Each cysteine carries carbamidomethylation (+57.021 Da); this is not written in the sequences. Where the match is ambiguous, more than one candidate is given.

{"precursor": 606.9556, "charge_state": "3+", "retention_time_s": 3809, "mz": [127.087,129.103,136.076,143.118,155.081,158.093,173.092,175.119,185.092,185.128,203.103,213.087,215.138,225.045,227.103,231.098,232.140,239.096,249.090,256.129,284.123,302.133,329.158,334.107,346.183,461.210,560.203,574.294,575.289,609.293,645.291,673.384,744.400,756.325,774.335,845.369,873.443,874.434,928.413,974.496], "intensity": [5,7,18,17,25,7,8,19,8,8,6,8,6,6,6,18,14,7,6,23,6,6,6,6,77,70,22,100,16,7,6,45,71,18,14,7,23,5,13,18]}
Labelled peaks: 175.119: y1 +R; 232.140: y2 +G; 346.183: y3 +N; 461.210: y4 +D; 574.294: y5 +L; 744.400: y7 +AV; 873.443: y8 +E; 974.496: y9 +T; 334.107: b3 +M[Oxidation]EG; 560.203: b5 +PE; 774.335: b7 +IT; 845.369: b8 +A; 158.093: y1-NH3; 329.158: y3-NH3; 213.087: b2-CH4SO; 756.325: b7-H2O; 928.413: b9-H2O; 249.090: a2; 127.087: int(GP-CO); 155.081: int(GP); 173.092: int(TA); 203.103: int(TE-CO); 215.138: int(IT); 227.103: int(PE); 231.098: int(TE); 284.123: int(EGP); 302.133: int(ATE)
Proposed peptide: M[Oxidation]EGPEITATEAVLDNGR [high, 99%]
PTMs: oxidation on M1; Chemical formula: C74H123N21O30S; Monoisotopic mass: 1817.8465 Da; Error: -0.9 ppm; Intensity explained: 77%; Bonds covered: 11 of 16; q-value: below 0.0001; Protein: Polyribonucleotide nucleotidyltransferase (pnp, A0AAJ5SH08); Protein positions: 1-17; Precursor neutral mass: 1817.845 Da; Order taken from the database: M1-G3, P4-E5, I6-T7, A11-V12

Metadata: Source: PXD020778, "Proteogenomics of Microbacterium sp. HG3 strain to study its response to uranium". The material is from Microbacterium sp. Experimental condition: strain: HG3. Proteins were cut into peptides with trypsin. Spectra were acquired on Q Exactive HF.